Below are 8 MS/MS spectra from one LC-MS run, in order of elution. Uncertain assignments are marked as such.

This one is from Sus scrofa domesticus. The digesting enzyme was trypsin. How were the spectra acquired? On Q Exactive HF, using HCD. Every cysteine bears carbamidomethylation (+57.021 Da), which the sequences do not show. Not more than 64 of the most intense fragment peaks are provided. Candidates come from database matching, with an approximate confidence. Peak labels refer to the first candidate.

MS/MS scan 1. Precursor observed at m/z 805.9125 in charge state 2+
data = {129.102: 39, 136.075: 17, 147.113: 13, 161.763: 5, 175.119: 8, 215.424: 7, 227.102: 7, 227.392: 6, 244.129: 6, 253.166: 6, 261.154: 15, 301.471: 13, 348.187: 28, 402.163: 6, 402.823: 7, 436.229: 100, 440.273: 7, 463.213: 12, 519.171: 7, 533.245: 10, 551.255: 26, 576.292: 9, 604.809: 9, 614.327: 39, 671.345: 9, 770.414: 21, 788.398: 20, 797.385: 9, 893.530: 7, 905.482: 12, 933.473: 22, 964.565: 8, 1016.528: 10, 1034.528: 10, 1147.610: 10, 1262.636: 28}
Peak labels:
* 147.113 = y1
* 261.154 = y2
* 348.187 = y3
* 463.213 = y4
* 576.292 = y5
* 614.327 = b6
* 671.345 = b7
* 770.414 = b8
* 933.473 = b9
* 1034.528 = b10
* 1147.610 = b11
* 1262.636 = b12
* 129.102 = y1-H2O
* 244.129 = y2-NH3
* 253.166 = b2-NH3
* 905.482 = a9
* 136.075 = immonium Y
What it could be:
* LRTAGDGVYTLDSNK as its M+1 isotope | 0.99
Intensity explained: 52%
Backbone bonds with an ion: 9 of 14
Measured neutral mass: 1609.810 Da (M+1 peak)
Order taken from the database: L1-D6

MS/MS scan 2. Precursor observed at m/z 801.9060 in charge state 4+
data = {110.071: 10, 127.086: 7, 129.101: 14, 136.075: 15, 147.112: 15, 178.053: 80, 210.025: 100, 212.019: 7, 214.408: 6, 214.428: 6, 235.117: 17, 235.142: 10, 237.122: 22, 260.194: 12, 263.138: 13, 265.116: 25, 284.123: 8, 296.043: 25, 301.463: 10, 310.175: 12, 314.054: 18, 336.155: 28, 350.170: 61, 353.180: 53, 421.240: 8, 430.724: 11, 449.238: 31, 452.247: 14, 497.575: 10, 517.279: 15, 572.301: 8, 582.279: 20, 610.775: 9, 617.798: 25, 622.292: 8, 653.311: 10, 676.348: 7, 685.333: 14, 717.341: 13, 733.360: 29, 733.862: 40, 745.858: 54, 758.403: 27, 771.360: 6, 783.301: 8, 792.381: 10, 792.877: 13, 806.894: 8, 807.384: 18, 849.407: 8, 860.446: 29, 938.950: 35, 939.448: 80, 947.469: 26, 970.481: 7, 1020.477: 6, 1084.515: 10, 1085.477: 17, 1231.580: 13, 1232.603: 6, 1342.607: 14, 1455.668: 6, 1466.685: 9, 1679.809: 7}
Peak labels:
* 147.112 = y1
* 860.446 = y8
* 430.724 = y8++
* 947.469 = y9
* 1232.603 = y12
* 807.384 = b6
* 582.279 = b9++
* 617.798 = b10++
* 653.311 = b11++
* 717.341 = b12++
* 745.858 = b13++
* 497.575 = b13+++
* 129.101 = y1-H2O
* 572.301 = y5-NH3
* 685.333 = y14-NH3++
* 284.123 = int(PGE)
* 110.071 = immonium H
What it could be:
* RQQHEQLNEAAQGILTGPGEVSPSSSQVQK as its M+1 isotope | 0.90
Intensity explained: 23%
Backbone bonds with an ion: 10 of 29
Measured neutral mass: 3203.595 Da (M+1 peak)
Order taken from the database: R1-Q6, L7-E9, I14-P18, G19-V21, P23-Q29

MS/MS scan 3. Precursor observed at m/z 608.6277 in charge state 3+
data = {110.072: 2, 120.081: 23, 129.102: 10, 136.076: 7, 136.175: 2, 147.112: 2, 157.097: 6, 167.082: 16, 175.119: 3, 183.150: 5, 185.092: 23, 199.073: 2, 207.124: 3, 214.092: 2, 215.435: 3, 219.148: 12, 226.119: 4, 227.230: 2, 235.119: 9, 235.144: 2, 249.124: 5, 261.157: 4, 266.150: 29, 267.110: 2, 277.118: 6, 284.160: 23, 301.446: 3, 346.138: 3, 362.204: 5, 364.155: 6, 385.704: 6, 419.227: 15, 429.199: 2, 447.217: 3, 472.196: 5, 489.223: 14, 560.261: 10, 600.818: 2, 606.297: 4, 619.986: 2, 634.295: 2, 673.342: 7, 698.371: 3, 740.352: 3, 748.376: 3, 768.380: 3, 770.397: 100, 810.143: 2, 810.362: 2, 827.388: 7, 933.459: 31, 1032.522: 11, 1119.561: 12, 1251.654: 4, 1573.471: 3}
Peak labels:
* 175.119 = y1
* 489.223 = y4
* 560.261 = y5
* 673.342 = y6
* 770.397 = y7
* 385.704 = y7++
* 933.459 = y8
* 1032.522 = y9
* 1119.561 = y10
* 472.196 = y4-NH3
* 157.097 = int(PS-CO)
* 167.082 = int(PS-H2O)
* 185.092 = int(PS)
* 266.150 = int(PSV-H2O)
* 284.160 = int(PSV)
* 136.076 = immonium Y
What it could be:
* SAYNTAPSVYPLAPCGR | 0.99
Intensity explained: 63%
Backbone bonds with an ion: 8 of 16
Measured neutral mass: 1822.861 Da
Cleavage: one end was not made by the enzyme
Order taken from the database: S1-P7, P14-G16

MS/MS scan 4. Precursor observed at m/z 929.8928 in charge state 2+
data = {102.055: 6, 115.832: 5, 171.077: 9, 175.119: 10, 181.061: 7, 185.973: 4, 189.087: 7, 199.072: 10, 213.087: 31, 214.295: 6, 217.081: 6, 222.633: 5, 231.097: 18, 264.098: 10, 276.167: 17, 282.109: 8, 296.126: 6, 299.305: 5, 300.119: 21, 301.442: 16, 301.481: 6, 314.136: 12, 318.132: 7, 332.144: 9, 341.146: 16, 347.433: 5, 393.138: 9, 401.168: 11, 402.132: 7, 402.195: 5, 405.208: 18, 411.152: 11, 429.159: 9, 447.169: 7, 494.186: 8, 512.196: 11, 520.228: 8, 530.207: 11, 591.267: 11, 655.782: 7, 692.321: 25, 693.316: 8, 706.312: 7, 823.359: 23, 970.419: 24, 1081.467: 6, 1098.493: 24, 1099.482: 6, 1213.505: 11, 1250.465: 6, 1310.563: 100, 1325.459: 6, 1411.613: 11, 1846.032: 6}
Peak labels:
* 175.119 = y1
* 276.167 = y2
* 405.208 = y3
* 520.228 = y4
* 591.267 = y5
* 692.321 = y6
* 823.359 = y7
* 970.419 = y8
* 1098.493 = y9
* 1213.505 = y10
* 1310.563 = y11
* 655.782 = y11++
* 1411.613 = y12
* 706.312 = y12++
* 217.081 = b2
* 318.132 = b3
* 447.169 = b4
* 1081.467 = y9-NH3
* 199.072 = b2-H2O
* 300.119 = b3-H2O
* 429.159 = b4-H2O
* 530.207 = b5-H2O
* 1250.465 = b11-NH3
* 102.055 = a1
* 189.087 = a2
* 213.087 = int(PD)
* 231.097 = int(TE)
* 296.126 = int(TPD-H2O)
* 314.136 = int(TPD)
* 332.144 = int(TET)
* 341.146 = int(PDQ)
What it could be:
* ESTETPDQFMTADETR as its M+1 isotope | 0.99
Intensity explained: 74%
Backbone bonds with an ion: 14 of 15
Measured neutral mass: 1857.771 Da (M+1 peak)
Order taken from the database: E1-S2

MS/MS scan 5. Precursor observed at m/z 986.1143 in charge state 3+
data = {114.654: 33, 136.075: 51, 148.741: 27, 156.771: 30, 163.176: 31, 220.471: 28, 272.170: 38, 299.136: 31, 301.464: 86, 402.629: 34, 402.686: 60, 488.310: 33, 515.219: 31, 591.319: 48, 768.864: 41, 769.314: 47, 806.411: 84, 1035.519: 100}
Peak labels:
* 272.170 = y2
* 591.319 = y5
* 806.411 = y7
* 1035.519 = y9
* 769.314 = b7
* 768.864 = y14-NH3++
* 136.075 = immonium Y
What it could be:
* GGYDGYRPSFSNTPNSGYTQSQFTAPR as its M+1 isotope | 0.55
* another sequence or form | 0.45
Measured neutral mass: 2955.321 Da (M+1 peak)

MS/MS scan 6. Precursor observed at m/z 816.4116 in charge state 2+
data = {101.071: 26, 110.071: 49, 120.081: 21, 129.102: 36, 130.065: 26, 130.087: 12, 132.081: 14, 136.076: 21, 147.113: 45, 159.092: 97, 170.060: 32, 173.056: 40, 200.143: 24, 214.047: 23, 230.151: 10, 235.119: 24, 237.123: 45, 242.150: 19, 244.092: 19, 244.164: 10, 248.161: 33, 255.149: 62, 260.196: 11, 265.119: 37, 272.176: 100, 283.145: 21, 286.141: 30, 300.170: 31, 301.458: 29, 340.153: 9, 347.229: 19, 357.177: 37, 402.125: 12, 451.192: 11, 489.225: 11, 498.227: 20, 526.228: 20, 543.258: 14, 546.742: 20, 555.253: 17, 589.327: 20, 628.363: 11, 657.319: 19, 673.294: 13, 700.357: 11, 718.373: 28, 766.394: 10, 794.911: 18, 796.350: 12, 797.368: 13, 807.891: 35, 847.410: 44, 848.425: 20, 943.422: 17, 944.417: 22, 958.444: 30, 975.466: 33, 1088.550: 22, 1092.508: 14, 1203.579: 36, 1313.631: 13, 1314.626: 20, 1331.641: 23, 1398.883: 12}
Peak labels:
* 147.113 = y1
* 260.196 = y2
* 347.229 = y3
* 589.327 = y5
* 718.373 = y6
* 847.410 = y7
* 975.466 = y8
* 1088.550 = y9
* 1203.579 = y10
* 1331.641 = y11
* 300.170 = b2
* 543.258 = b4
* 129.102 = y1-H2O
* 130.087 = y1-NH3
* 700.357 = y6-H2O
* 958.444 = y8-NH3
* 1313.631 = y11-H2O
* 1314.626 = y11-NH3
* 657.319 = y11-H2O++
* 526.228 = b4-NH3
* 766.394 = b6-H2O
* 272.176 = a2
* 242.150 = int(LQ)
* 244.092 = int(QD)
* 357.177 = int(LQD)
* 101.071 = immonium Q
* 159.092 = immonium W
What it could be:
* WLQDLQEENQSLK as its M+1 isotope | 0.99
Intensity explained: 49%
Backbone bonds with an ion: 10 of 12
Measured neutral mass: 1630.809 Da (M+1 peak)
Order taken from the database: W1-L2, N9-Q10

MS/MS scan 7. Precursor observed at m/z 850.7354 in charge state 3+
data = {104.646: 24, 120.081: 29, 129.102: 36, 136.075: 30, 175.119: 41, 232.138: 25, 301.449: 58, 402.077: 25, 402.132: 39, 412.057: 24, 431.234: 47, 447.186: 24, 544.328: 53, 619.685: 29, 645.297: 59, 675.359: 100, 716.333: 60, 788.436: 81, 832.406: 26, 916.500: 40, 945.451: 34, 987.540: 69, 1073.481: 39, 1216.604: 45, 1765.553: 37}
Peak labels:
* 175.119 = y1
* 431.234 = y3
* 544.328 = y4
* 675.359 = y5
* 788.436 = y6
* 916.500 = y7
* 987.540 = y8
* 1216.604 = y10
* 645.297 = b5
* 716.333 = b6
* 945.451 = b8
What it could be:
* EREMVATQQEMNDAQLMLQQR as its M+1 isotope | 0.98
Intensity explained: 59%
Backbone bonds with an ion: 11 of 20
Source protein: NADH dehydrogenase [ubiquinone] 1 beta subcomplex subunit 7 (NDUFB7, F1SCH1)
Organism: Sus scrofa
Measured neutral mass: 2549.184 Da (M+1 peak)
Order taken from the database: E1-V5, T7-Q8, Q9-M11, N12-D13

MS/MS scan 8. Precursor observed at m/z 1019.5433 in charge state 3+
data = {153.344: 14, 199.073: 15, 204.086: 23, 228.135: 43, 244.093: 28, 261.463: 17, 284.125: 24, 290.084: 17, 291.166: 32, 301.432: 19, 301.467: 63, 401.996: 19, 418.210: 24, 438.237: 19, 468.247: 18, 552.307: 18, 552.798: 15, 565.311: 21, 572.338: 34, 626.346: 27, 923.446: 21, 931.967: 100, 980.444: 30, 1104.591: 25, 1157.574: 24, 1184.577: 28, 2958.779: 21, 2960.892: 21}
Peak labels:
* 291.166 = y3
* 1157.574 = y11
* 931.967 = y20++
* 228.135 = b3
* 626.346 = b7
* 923.446 = y20-NH3++
* 438.237 = b5-H2O
What it could be:
* GGLVEVAVPEGLAPPGAAAGPSPVETVGFHGSK as its M+2 isotope | 0.60
* another sequence or form | 0.40
Measured neutral mass: 3055.608 Da (M+2 peak)